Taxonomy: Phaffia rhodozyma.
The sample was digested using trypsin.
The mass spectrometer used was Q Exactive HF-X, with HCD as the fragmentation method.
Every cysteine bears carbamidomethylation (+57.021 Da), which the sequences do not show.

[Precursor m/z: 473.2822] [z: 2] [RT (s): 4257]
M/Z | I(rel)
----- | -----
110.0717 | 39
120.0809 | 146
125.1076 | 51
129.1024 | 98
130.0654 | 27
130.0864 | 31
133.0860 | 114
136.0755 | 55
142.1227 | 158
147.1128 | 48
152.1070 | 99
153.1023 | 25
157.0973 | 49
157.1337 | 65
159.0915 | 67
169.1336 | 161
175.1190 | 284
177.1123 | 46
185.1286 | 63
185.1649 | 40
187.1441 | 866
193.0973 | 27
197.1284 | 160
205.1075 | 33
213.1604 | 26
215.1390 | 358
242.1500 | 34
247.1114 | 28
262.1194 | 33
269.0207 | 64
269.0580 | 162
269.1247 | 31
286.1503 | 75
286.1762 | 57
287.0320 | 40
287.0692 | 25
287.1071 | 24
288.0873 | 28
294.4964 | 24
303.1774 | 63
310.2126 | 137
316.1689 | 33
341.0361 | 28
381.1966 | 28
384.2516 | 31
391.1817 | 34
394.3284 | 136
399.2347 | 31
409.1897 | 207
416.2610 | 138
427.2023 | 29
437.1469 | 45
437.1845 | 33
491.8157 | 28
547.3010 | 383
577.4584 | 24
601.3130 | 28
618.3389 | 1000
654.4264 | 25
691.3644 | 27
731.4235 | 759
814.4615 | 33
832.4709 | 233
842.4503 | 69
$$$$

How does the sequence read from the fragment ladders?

The 2+ precursor ion, m/z 473.2822, has neutral mass 944.550 Da.

The y series goes from the C-terminus, and its starting value is water plus a proton (19.018):
y1 175.1190: +156.1012 = R
y2 303.1774: +128.0584 = Q
y3 416.2610: +113.0836 = L/I
y4 547.3010: +131.0400 = M
y5 618.3389: +71.0379 = A
y6 731.4235: +113.0846 = L/I
y7 832.4709: +101.0474 = T
From the last y ion to the intact peptide (MH+): 113.09 = L/I

The assignment is LTIAMLQR, and calculation gives its mass as 944.548 Da. The steps do not tell L from I, so the letters chosen there are not shown by the ladders.

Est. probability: 0.99
Ions assigned: 175.12 y1 +R | 303.18 y2 +Q | 416.26 y3 +L | 547.30 y4 +M | 618.34 y5 +A | 731.42 y6 +I | 832.47 y7 +T | 215.14 b2 +LT | 286.15 y2-NH3 | 399.23 y3-NH3 | 601.31 y5-NH3 | 814.46 y7-H2O | 197.13 b2-H2O | 310.21 b3-H2O | 187.14 a2 | 157.13 int. IA-CO | 185.13 int. IA | 242.15 int. LQ | 286.18 int. TIA | 316.17 int. IAM